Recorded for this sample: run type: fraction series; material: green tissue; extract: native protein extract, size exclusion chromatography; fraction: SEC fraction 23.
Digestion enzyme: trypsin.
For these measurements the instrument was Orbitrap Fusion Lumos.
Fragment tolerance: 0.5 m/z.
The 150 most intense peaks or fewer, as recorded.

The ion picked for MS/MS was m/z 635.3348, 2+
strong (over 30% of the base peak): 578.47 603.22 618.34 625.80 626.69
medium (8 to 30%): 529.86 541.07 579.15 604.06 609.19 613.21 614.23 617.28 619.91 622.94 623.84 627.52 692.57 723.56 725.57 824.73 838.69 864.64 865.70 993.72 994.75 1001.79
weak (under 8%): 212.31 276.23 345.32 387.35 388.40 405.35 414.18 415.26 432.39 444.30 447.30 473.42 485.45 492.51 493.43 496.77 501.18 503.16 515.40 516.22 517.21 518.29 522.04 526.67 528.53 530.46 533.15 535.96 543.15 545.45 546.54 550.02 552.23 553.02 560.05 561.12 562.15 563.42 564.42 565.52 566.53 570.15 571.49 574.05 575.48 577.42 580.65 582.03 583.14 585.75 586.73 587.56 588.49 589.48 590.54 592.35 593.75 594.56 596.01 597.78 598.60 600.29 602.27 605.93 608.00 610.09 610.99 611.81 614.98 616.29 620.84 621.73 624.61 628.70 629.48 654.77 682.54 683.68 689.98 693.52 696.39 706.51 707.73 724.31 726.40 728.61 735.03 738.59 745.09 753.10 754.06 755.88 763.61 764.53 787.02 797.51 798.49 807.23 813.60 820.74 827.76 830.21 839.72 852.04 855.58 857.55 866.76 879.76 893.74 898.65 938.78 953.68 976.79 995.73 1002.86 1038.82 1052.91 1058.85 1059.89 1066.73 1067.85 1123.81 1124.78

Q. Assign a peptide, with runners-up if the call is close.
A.
  NPGYIHDGVLGK - 99%

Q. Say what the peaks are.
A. 414.18 = b4-H2O | 473.42 = y5 | 529.86 = y10^2+ | 578.47 = y11^2+ | 626.69 = prec-H2O^2+ | 725.57 = y7 | 726.40 = y7 isotope | 838.69 = y8 | 839.72 = y8 isotope | 1001.79 = y9 | 1002.86 = y9 isotope